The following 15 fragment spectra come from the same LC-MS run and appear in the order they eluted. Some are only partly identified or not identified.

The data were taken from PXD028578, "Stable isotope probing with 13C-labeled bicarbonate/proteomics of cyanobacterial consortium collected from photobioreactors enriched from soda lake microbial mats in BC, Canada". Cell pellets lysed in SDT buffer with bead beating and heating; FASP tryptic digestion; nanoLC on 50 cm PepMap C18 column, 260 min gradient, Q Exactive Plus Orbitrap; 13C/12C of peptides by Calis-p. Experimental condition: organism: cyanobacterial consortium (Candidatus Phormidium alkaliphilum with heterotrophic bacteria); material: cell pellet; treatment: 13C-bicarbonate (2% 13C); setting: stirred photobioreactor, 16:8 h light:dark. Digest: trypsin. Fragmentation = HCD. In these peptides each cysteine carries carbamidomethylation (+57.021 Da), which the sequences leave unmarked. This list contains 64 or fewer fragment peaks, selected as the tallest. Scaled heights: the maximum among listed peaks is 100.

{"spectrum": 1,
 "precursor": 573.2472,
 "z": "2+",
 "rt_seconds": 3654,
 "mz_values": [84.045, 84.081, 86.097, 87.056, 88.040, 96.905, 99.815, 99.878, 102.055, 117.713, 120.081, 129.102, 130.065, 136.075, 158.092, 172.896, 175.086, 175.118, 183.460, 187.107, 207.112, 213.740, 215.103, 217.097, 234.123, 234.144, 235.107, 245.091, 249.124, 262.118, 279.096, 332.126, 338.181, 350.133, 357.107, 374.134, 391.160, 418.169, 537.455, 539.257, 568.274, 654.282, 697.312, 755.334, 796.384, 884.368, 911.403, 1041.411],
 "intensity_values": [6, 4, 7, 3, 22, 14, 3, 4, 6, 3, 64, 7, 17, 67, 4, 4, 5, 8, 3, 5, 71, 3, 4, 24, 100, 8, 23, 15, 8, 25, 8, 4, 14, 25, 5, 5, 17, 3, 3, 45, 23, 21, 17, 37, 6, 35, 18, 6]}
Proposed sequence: NFETN[+0.9840]SNYR
Confidence: confident
Peak labels: y1 (175.12), y2 (338.18), y4 (539.26), y5 (654.28), y6 (755.33), y7 (884.37), b2 (262.12), b3 (391.16), y1-NH3 (158.09), b2-NH3 (245.09), b3-NH3 (374.13), a1 (87.06), a2 (234.12), immonium E-H2O (84.05), immonium E (102.06), immonium F (120.08), immonium Y (136.08)

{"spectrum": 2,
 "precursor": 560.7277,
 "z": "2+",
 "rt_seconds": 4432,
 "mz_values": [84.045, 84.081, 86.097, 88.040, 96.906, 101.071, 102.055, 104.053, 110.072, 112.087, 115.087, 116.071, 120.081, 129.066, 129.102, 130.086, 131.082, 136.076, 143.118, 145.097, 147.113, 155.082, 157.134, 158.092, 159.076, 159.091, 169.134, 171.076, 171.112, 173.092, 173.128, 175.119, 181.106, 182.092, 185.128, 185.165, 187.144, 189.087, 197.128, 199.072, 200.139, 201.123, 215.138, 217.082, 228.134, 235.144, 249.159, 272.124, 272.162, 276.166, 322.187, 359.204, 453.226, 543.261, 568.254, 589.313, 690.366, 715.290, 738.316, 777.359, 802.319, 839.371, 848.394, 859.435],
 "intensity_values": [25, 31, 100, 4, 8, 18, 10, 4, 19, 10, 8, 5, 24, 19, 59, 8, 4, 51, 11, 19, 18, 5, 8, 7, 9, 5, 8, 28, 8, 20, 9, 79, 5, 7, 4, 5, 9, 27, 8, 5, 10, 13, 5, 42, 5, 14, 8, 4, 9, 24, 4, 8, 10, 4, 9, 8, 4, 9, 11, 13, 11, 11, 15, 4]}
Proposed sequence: TDTSM[+15.9949]DMFR via the M+1 peak
Confidence: confident
Peak labels: y1 (175.12), y2 (322.19), y3 (453.23), y4 (568.25), y5 (715.29), y6 (802.32), b2 (217.08), y1-NH3 (158.09), y7-CH4SO (839.37), b2-H2O (199.07), a2 (189.09), immonium D (88.04), immonium M (104.05), immonium R-NH3 (112.09), immonium F (120.08)

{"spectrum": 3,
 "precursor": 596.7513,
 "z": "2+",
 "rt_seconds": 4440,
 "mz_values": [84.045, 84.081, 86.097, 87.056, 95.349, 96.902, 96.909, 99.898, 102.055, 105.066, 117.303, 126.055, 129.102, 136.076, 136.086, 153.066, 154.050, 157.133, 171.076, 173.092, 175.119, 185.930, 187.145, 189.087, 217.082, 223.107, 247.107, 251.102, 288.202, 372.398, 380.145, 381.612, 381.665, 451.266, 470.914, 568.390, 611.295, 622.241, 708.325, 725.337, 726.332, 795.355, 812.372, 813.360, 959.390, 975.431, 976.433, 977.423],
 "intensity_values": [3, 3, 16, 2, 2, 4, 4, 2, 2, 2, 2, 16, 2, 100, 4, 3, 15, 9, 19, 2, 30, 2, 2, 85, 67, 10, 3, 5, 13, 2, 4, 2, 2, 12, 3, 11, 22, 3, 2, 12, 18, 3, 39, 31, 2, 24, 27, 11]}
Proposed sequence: SEYSN[+0.9840]CYIR
Confidence: leaning
Not ruled out: SEYSNCYIR via the M+1 peak - doubtful
A deamidated peptide is hard to tell from a heavier isotope of the unmodified one.
Peak labels (best match): y1 (175.12), y2 (288.20), y3 (451.27), y4 (611.30), y5 (726.33), y6 (813.36), y7 (976.43), b2 (217.08), b3 (380.15), y6-H2O (795.36), y7-NH3 (959.39), a2 (189.09), int. YS-CO (223.11), int. YS (251.10), immonium E-H2O (84.05), immonium L/I (86.10), immonium E (102.06), immonium Y (136.08)

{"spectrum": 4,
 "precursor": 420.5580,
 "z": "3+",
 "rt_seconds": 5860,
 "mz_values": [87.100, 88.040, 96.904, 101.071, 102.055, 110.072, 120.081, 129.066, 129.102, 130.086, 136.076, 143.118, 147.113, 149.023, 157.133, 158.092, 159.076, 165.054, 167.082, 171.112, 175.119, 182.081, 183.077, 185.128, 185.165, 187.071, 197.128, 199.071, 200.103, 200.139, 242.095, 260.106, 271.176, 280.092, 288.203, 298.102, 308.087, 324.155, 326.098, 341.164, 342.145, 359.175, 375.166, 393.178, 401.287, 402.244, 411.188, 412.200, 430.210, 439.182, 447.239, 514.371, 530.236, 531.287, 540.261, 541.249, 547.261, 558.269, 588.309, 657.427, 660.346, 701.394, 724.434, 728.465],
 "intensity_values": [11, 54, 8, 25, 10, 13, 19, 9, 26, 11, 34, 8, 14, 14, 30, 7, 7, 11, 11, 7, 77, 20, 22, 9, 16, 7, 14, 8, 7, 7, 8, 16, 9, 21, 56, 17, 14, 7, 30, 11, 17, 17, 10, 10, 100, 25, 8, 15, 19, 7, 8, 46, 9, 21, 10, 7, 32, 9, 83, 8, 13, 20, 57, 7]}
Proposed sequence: QMVAQLGENIR via the M+1 peak
Confidence: confident
Peak labels: y1 (175.12), y2 (288.20), y3 (402.24), y4 (531.29), y5 (588.31), y6 (701.39), b2 (260.11), b3 (359.18), b4 (430.21), b5 (558.27), y1-NH3 (158.09), y2-NH3 (271.18), b2-H2O (242.10), b3-H2O (341.16), b3-NH3 (342.15), b4-H2O (412.20), b5-H2O (540.26), a1 (101.07), immonium E (102.06)

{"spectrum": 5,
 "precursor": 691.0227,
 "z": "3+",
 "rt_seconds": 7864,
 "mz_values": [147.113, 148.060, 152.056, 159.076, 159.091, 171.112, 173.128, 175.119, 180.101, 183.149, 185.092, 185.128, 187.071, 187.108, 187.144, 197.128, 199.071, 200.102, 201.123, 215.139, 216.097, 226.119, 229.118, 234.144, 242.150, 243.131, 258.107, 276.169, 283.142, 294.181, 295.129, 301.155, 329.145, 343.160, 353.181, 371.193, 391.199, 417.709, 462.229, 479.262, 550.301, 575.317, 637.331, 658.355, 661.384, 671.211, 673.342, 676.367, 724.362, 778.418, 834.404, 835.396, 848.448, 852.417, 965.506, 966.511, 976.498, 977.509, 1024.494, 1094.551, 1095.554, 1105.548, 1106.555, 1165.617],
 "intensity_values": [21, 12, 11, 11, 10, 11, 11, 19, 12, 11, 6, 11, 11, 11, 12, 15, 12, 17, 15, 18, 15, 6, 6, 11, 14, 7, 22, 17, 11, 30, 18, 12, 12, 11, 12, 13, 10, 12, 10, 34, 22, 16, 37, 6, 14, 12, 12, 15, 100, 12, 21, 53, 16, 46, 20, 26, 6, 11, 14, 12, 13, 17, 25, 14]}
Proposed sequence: FKDALTTAQELQSSAGQFK via the M+1 peak
Confidence: confident
Peak labels: y1 (147.11), y2 (294.18), y4 (479.26), y5 (550.30), y6 (637.33), y7 (724.36), y8 (852.42), y9 (965.51), y10 (1094.55), b2 (276.17), b3 (391.20), b4 (462.23), b5 (575.32), b6 (676.37), b8 (848.45), b9 (976.50), b10 (1105.55), y8-H2O (834.40), y8-NH3 (835.40), y8-H2O^2+ (417.71), b6-H2O (658.36), int. SA (159.08), int. AL (185.13), int. DA (187.07), int. LT-CO (187.14), int. LT-H2O (197.13), int. AQ (200.10), int. LT (215.14), int. QS (216.10), int. LQ (242.15), int. QE (258.11), int. AQE (329.15), int. QEL-H2O (353.18), int. QEL (371.19), y9 13C (966.51), b9 13C (977.51), y10 13C (1095.55), b10 13C (1106.56)

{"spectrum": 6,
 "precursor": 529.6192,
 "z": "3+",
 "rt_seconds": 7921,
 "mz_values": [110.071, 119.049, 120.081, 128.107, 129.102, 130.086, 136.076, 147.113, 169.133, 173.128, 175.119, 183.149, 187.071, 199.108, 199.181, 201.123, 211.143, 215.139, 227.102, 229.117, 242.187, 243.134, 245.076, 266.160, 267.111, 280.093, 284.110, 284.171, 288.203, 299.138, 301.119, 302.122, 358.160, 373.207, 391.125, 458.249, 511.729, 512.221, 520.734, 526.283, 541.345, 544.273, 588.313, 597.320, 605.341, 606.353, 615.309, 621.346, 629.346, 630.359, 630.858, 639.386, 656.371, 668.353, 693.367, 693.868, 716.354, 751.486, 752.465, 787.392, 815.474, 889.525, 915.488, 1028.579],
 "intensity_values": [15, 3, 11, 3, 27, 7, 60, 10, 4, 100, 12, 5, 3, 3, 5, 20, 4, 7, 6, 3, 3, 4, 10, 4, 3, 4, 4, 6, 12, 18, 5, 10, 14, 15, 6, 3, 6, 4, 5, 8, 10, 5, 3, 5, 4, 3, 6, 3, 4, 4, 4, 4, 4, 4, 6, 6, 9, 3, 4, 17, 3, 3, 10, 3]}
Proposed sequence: SLEDIIKATAGNPEK via the M+1 peak
Confidence: confident
Peak labels: y1 (147.11), y3 (373.21), y5 (544.27), y6 (615.31), y7 (716.35), y8 (787.39), y9 (915.49), y9^2+ (458.25), y10 (1028.58), y13^2+ (693.37), b2 (201.12), y1-H2O (129.10), y1-NH3 (130.09), a2 (173.13), int. LED (358.16), y13^2+ 13C (693.87)

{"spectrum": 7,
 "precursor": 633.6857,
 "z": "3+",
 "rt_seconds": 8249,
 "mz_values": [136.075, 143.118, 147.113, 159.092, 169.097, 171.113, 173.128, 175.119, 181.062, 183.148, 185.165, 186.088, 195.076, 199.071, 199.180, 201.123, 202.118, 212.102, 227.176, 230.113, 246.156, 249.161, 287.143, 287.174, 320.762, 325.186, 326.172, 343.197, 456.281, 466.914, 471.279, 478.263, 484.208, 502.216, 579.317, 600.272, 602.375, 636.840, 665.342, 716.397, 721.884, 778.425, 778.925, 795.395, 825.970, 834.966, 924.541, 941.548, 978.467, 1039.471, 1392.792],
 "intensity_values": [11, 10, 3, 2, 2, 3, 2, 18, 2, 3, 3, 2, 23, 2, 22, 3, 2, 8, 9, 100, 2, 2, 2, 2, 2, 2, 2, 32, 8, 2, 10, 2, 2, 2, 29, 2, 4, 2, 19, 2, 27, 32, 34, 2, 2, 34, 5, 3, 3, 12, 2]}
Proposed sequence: TQIILGDSEPIESALRR via the M+1 peak
Confidence: confident
Peak labels: y1 (175.12), y5 (602.38), y8 (941.55), y8^2+ (471.28), y10^2+ (579.32), y12^2+ (665.34), y13^2+ (721.88), y14^2+ (778.43), y15^2+ (834.97), b2 (230.11), b3 (343.20), b4 (456.28), b2-H2O (212.10), b3-H2O (325.19), b3-NH3 (326.17), a2 (202.12), int. LG-CO (143.12), int. LG (171.11), int. II-CO (199.18), int. II (227.18), y14^2+ 13C (778.93)

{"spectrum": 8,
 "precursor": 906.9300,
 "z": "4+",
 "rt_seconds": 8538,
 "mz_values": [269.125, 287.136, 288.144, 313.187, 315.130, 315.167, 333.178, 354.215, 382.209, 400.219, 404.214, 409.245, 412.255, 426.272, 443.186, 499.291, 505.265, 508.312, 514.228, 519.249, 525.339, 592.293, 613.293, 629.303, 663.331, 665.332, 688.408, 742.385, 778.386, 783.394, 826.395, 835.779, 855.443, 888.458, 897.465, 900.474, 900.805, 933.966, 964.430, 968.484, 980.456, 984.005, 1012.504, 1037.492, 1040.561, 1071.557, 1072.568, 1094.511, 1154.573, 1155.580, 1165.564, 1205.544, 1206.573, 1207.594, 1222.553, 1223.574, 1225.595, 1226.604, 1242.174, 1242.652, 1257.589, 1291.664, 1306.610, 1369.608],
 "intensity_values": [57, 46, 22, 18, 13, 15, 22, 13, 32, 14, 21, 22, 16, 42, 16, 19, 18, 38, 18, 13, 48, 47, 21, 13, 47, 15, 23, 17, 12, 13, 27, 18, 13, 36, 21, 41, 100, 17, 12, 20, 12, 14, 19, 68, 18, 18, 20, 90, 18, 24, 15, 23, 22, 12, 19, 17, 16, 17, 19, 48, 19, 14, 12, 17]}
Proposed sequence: SQSLVDGAAQAVYN[+0.9840]KFPYTTQMQGPNYASTAEGK via the M+1 peak
Confidence: tentative
Not ruled out: SQ[+0.9840]SLVDGAAQAVYNKFPYTTQMQGPNYASTAEGK via the M+1 peak - doubtful; SQSLVDGAAQ[+0.9840]AVYNKFPYTTQMQGPNYASTAEGK via the M+1 peak - doubtful; SQSLVDGAAQAVYNKFPYTTQ[+0.9840]MQGPNYASTAEGK via the M+1 peak - doubtful
Peak labels (best match): y3 (333.18), y4 (404.21), y5 (505.27), y6 (592.29), y7 (663.33), y8 (826.40), y10 (1037.49), y10^2+ (519.25), y11 (1094.51), y3-H2O (315.17), y12-NH3 (1205.54), int. GPN (269.13), int. DGAA (315.13)

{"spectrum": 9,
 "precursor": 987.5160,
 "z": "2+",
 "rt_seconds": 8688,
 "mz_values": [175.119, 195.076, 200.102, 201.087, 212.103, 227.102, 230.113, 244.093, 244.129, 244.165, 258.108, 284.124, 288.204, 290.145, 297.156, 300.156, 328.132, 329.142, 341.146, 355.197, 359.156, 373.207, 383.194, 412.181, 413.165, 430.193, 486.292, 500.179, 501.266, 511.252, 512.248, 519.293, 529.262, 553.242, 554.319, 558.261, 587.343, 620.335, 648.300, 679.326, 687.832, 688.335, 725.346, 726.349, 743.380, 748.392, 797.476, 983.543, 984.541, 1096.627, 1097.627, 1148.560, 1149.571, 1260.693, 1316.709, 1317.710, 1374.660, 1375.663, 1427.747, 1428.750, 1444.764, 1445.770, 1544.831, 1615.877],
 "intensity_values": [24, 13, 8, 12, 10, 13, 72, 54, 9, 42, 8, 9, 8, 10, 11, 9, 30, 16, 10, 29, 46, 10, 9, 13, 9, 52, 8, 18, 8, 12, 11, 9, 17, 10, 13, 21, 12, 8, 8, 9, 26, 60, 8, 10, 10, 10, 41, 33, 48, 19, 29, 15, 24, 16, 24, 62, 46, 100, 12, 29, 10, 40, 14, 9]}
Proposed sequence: TQEAVQGYIGEPLTIEPK via the M+1 peak
Confidence: fairly confident
Not ruled out: TQEAVQ[+0.9840]GYIGEPLTIEPK - doubtful
A deamidated peptide is hard to tell from a heavier isotope of the unmodified one.
Peak labels (best match): y2 (244.17), y3 (373.21), y4 (486.29), y5 (587.34), y7 (797.48), y9 (983.54), y10 (1096.63), y12 (1316.71), y13 (1444.76), b2 (230.11), b3 (359.16), b4 (430.19), b5 (529.26), y3-H2O (355.20), y13-NH3 (1427.75), b2-H2O (212.10), b3-H2O (341.15), b4-H2O (412.18), b4-NH3 (413.17), b5-H2O (511.25), a5 (501.27), int. GEP (284.12), int. EAV (300.16), int. PLTIE (554.32), y9 13C (984.54), y10 13C (1097.63), y12 13C (1317.71), y13-NH3 13C (1428.75), y13 13C (1445.77)

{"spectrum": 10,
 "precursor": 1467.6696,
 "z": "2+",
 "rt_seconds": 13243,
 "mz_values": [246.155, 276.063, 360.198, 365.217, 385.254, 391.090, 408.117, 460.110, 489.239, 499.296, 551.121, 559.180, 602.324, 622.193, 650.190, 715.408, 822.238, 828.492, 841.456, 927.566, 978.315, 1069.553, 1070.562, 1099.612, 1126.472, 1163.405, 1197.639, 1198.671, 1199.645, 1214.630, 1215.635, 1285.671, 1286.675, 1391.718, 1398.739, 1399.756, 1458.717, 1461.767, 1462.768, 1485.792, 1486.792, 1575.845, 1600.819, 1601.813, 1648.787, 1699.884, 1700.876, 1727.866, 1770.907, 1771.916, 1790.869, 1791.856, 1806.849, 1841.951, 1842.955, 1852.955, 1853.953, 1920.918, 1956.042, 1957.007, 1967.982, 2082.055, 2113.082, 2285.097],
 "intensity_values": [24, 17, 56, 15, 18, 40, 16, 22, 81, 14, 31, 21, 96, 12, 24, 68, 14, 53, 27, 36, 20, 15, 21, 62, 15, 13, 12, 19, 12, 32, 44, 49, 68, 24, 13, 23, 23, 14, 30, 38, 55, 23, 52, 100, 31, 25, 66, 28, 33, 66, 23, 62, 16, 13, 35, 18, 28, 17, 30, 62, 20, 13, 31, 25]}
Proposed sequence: IAVEGDEN[+0.9840]WEPM[+15.9949]TEFLEGSSAFLFAK
Confidence: tentative
Peak labels: y3 (365.22), y16 (1790.87), b10-H2O (1126.47)

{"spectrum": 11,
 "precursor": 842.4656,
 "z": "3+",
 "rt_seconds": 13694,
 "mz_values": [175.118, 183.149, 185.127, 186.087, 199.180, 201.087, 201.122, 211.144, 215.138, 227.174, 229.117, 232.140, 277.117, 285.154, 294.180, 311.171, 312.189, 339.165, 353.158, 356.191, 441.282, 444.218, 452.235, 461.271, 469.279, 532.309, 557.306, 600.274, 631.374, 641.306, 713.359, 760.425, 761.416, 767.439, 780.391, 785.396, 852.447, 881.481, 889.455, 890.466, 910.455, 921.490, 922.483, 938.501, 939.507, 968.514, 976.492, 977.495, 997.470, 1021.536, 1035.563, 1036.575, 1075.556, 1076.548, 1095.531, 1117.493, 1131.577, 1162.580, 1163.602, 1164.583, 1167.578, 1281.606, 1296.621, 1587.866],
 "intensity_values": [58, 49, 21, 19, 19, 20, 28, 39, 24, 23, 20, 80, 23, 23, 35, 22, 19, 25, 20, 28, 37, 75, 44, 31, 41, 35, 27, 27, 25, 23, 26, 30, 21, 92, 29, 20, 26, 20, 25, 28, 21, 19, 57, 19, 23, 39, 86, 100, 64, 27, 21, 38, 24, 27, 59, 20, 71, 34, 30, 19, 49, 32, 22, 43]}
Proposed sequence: LANGLPWSVPITLSVSEEVANSLK via the M+1 peak
Confidence: confident
Peak labels: y4 (461.27), y5 (532.31), y6 (631.37), y7 (760.43), y8 (889.46), y9 (976.49), y10 (1075.56), y11 (1162.58), b2 (185.13), b4 (356.19), b5 (469.28), b9 (938.50), b10 (1035.56), b4-NH3 (339.17), b9-NH3 (921.49), a5 (441.28), int. NGL (285.15), int. PIT-H2O (294.18), int. PIT (312.19), y8 13C (890.47), b9 13C (939.51), y9 13C (977.50), b10 13C (1036.58)

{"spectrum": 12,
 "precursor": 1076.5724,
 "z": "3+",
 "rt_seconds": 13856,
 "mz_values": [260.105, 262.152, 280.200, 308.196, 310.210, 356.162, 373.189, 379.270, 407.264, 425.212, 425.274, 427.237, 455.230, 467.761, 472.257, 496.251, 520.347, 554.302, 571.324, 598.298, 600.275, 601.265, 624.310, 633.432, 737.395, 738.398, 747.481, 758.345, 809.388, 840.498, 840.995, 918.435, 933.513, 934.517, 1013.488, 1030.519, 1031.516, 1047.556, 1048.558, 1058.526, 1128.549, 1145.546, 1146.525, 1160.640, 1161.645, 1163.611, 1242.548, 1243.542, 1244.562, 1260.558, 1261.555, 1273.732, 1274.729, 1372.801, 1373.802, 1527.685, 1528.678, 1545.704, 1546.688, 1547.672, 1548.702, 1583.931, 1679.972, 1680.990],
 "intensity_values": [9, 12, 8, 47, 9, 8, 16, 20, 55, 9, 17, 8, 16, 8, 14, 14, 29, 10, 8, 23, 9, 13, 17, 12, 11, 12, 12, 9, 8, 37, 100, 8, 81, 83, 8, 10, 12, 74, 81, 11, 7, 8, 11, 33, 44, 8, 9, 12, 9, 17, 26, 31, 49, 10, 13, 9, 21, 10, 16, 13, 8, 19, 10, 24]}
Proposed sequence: QMLVVDCALDDPSTPPLVLINPVIQAYSR via the M+3 peak
Confidence: fairly confident
Peak labels: y2 (262.15), y3 (425.21), y4 (496.25), y5 (624.31), y6 (737.40), y8 (933.51), y9 (1047.56), y10 (1160.64), y11 (1273.73), y12 (1372.80), y15 (1679.97), y15^2+ (840.50), y17^2+ (934.52), b2 (260.11), b3 (373.19), b4 (472.26), b5 (571.32), b9 (1030.52), b10 (1145.55), b11 (1260.56), b14 (1545.70), b3-NH3 (356.16), b4-NH3 (455.23), b5-NH3 (554.30), b9-NH3 (1013.49), b11-H2O (1242.55), b11-NH3 (1243.54), b14-H2O (1527.69), b14-NH3 (1528.68), int. PPL (308.20), int. PLV (310.21), int. PPLV (407.26), int. PPLVL (520.35), int. PPLVLI (633.43), y6 13C (738.40), y15^2+ 13C (841.00), b9 13C (1031.52), y9 13C (1048.56), y10 13C (1161.65), b11 13C (1261.56), y11 13C (1274.73), y12 13C (1373.80)

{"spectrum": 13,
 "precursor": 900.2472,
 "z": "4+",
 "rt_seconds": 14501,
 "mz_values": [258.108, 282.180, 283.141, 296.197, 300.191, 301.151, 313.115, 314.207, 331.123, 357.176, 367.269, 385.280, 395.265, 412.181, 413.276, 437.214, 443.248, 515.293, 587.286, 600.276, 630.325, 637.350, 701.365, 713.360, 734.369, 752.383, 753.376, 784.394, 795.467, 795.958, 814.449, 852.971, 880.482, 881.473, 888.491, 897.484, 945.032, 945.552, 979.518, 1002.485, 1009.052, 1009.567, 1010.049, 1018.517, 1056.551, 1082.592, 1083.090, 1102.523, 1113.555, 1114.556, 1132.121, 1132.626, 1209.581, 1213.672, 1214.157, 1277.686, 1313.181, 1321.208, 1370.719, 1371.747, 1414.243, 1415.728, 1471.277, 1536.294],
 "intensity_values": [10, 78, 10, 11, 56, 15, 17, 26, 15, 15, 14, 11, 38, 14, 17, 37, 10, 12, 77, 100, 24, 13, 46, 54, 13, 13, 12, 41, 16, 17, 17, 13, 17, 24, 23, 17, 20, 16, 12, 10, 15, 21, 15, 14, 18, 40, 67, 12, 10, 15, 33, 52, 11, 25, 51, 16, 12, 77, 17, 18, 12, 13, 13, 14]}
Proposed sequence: LVSILENSVSQYVFQLADRPMLLVKDEVYVK via the M+2 peak
Confidence: fairly confident
Peak labels: y5 (637.35), y6 (752.38), y7 (880.48), y13^2+ (795.47), y14^2+ (852.97), y15^2+ (888.49), y16^2+ (945.03), y17^2+ (1009.05), y18^2+ (1082.59), y19^2+ (1132.12), y20^2+ (1213.67), y21^2+ (1277.69), y22^2+ (1321.21), y23^2+ (1370.72), y24^2+ (1414.24), y25^2+ (1471.28), b3 (300.19), b4 (413.28), y6-H2O (734.37), b3-H2O (282.18), b4-H2O (395.27), b13-NH3 (1415.73), b27-NH3^2+ (1536.29), a4 (385.28), int. NSV-H2O (283.14), int. SIL-H2O (296.20), int. NSV (301.15), int. ENS-H2O (313.12), int. SIL (314.21), int. ENS (331.12), int. LEN (357.18), int. SILE (443.25), y18^2+ 13C (1083.09), y19^2+ 13C (1132.63)

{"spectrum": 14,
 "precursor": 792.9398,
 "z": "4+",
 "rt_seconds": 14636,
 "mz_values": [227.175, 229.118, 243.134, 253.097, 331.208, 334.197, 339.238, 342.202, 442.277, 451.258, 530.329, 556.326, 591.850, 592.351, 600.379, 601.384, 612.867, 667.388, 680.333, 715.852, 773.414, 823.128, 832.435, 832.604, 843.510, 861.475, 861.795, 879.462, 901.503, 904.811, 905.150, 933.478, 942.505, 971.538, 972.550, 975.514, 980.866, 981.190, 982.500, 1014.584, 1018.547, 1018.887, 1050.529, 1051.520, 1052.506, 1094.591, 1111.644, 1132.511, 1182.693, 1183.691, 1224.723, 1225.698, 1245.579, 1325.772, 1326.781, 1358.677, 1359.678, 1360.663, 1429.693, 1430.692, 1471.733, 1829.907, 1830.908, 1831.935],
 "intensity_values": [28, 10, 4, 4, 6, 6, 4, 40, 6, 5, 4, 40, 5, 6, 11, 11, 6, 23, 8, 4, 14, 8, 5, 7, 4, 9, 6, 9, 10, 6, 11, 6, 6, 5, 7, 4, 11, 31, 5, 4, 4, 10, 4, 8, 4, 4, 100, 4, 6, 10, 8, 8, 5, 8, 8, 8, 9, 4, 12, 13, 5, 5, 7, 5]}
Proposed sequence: ILDLMDADSLRDILAWTIPLKNEILER via the M+2 peak
Confidence: confident
Peak labels: y4 (530.33), y6 (773.41), y7 (901.50), y7^2+ (451.26), y8 (1014.58), y9 (1111.64), y9^2+ (556.33), y10 (1224.72), y10^2+ (612.87), y11 (1325.77), y23^3+ (904.81), y24^3+ (942.51), y26^3+ (1018.55), b2 (227.18), b3 (342.20), b13 (1471.73), int. LD (229.12), int. EI (243.13), int. PLK (339.24), y23^3+ 13C (905.15), y26^3+ 13C (1018.89), y11 13C (1326.78)

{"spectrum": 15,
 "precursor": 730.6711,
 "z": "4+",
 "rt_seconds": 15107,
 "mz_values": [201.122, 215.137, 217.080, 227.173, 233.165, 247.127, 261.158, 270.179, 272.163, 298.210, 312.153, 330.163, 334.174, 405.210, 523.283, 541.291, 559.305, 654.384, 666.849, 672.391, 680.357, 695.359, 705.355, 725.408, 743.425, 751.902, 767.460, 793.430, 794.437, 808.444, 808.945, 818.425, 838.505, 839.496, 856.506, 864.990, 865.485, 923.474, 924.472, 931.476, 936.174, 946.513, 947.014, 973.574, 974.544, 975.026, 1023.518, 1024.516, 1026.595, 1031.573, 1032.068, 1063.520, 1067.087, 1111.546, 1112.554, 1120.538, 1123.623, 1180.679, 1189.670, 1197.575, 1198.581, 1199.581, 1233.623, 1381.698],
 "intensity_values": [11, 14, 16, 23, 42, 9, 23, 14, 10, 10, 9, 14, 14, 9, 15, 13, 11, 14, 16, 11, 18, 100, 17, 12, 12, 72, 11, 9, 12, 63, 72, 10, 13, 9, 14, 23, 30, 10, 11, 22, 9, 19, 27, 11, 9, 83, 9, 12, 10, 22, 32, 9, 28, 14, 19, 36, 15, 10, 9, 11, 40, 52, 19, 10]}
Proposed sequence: IGTSSLLLAIGYILIGWTGLKGMMRPR via the M+2 peak
Confidence: confident
Peak labels: y9^2+ (523.28), y11^2+ (666.85), y12^2+ (695.36), y13^2+ (751.90), y14^2+ (808.44), y15^2+ (864.99), y16^2+ (946.51), y17^2+ (975.03), y18^2+ (1031.57), y19^2+ (1067.09), y20^2+ (1123.62), b6 (559.31), b7 (672.39), b9 (856.51), b12 (1189.67), b6-H2O (541.29), b7-H2O (654.38), b8-H2O (767.46), b9-H2O (838.51), int. SL (201.12), int. LL (227.17), int. LLA (298.21), int. IGY (334.17), int. AIGY (405.21), y14^2+ 13C (808.95), y15^2+ 13C (865.49), y16^2+ 13C (947.01), y18^2+ 13C (1032.07)